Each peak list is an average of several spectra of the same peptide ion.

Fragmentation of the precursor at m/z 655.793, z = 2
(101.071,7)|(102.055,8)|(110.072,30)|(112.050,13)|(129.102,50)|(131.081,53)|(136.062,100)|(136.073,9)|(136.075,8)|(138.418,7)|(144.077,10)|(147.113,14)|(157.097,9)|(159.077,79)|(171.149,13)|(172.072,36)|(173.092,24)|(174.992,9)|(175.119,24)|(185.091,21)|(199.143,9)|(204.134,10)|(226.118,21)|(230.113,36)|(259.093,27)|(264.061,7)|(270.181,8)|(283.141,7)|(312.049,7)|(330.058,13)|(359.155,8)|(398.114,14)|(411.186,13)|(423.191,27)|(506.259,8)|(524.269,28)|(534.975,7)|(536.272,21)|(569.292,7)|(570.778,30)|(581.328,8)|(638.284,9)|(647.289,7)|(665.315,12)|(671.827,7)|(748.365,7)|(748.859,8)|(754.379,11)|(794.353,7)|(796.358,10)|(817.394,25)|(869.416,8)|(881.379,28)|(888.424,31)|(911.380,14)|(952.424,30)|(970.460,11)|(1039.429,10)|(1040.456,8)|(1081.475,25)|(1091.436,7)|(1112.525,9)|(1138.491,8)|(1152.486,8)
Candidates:
1. SAAEASEELM(ox)EK (99%)
PTMs: oxidation on M10
Elemental formula: C52H87N13O24S
Calculated mass: 1309.5708 Da
Intensity explained: 41%
Protein match: Elongation factor G (fusA, P0A6M8)
Protein positions: 225-236
Order not shown by the fragments: S1-A2, M10-E11
Peaks accounted for: 147.113 = y1, 423.191 = y3, 536.272 = y4, 665.315 = y5, 794.353 = y6, 881.379 = y7, 952.424 = y8, 1081.475 = y9, 1152.486 = y10, 159.077 = b2, 230.113 = b3, 359.155 = b4, 129.102 = y1-H2O, 817.394 = y7-CH4SO, 888.424 = y8-CH4SO, 131.081 = a2, 647.289 = p-NH3++, 102.055 = imm. E

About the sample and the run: Sample: Escherichia coli. Ion dissociation was performed by HCD.